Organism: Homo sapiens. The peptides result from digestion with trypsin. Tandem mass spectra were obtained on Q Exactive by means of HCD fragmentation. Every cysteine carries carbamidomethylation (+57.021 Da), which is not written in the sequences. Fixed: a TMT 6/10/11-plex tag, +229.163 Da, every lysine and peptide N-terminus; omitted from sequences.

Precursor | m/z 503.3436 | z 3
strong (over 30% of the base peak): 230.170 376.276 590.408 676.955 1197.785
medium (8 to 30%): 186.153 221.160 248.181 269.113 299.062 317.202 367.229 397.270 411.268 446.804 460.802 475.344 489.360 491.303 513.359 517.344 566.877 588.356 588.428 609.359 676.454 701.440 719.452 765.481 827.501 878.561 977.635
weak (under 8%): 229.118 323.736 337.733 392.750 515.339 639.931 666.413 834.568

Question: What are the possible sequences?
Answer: SKFVLVK
Est. probability: 99%

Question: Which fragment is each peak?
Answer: [(230.170, "intact tag"), (317.202, "b1"), (337.733, "b2++"), (376.276, "y1"), (411.268, "b3++"), (460.802, "b4++"), (475.344, "y2"), (517.344, "b5++"), (566.877, "b6++"), (588.428, "y3"), (834.568, "y5")]

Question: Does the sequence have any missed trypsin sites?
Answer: The sequence shows 1: after K2.